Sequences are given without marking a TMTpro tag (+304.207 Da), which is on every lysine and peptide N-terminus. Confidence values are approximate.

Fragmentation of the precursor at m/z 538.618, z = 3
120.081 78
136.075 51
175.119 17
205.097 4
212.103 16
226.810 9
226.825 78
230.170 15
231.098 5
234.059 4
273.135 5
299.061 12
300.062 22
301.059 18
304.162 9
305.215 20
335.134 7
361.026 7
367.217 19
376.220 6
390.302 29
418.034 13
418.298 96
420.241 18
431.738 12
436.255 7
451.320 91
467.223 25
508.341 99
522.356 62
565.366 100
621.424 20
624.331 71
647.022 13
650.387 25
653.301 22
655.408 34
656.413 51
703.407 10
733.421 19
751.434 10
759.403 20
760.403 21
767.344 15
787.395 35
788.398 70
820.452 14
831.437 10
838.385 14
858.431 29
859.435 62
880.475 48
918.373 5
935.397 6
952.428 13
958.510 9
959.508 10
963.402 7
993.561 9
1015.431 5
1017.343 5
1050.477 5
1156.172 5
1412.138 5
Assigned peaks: 120.081: imm. F | 136.075: imm. Y | 175.119: y1 | 304.162: y2 | 305.215: cleaved tag | 390.302: a1 | 418.298: b1 | 467.223: y3 | 565.366: b2 | 653.301: y4 | 767.344: y5 | 838.385: y6 | 935.397: y7-NH3 | 952.428: y7
Best hit: LFPNANWYER
How sure: 99%
Share of listed intensity explained: 30%
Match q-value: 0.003
Precursor neutral mass: 1612.832 Da
Stretches of unproven order: none
Further peaks fit a co-eluting peptide: DFGYAVFGK [z=3] - 451.320: y1 | 508.341: y2 | 624.331: b3 | 655.408: y3 | 787.395: b4 | 858.431: b5

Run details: The enzyme used for digestion was trypsin. MS used: Orbitrap Fusion Lumos.